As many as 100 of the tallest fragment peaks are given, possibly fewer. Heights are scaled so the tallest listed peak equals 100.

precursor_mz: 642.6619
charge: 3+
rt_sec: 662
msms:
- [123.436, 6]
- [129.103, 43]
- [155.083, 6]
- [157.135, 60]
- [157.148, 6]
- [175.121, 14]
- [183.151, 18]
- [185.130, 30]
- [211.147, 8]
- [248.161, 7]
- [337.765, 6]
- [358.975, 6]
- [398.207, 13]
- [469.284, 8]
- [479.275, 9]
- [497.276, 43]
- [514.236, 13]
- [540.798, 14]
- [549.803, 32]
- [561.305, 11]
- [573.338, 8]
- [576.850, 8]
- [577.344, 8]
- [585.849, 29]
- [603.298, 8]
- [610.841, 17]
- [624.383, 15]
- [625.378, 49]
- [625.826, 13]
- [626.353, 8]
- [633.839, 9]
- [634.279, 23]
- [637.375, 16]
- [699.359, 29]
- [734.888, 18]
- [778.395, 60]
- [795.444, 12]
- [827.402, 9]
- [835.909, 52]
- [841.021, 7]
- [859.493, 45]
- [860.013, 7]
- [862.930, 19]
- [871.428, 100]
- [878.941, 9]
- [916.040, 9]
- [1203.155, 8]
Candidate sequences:
#1 ALADSAFETAHHRKESR (confidence 99%)
Mods: none; Chemical formula: C81H128N28O27; Mass error: +7.0 ppm; Protein: Selenate reductase, YgfK subunit (DEACI_0297, A0A8S0Y4I8); Residues: 414-430; Species: Acididesulfobacillus acetoxydans; Measured neutral mass: 1924.964 Da
Annotated peaks:
157.14 a2
175.12 y1
185.13 b2
561.31 y9++
625.83 y10++
699.36 y11++
778.40 y13++
827.40 y14-NH3++
835.91 y14++
871.43 y15++

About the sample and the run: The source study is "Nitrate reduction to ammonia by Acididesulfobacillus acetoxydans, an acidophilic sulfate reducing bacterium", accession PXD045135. The origin of the sample is Acididesulfobacillus acetoxydans. Experimental condition: strain: DSM 29876; material: cells; medium: anoxic basal medium with glycerol and yeast extract; time: mid-exponential phase; treatment: sulfate as electron acceptor (20 mM sulfate). Digestion: trypsin. Spectra were recorded on Orbitrap Exploris 480 using HCD fragmentation.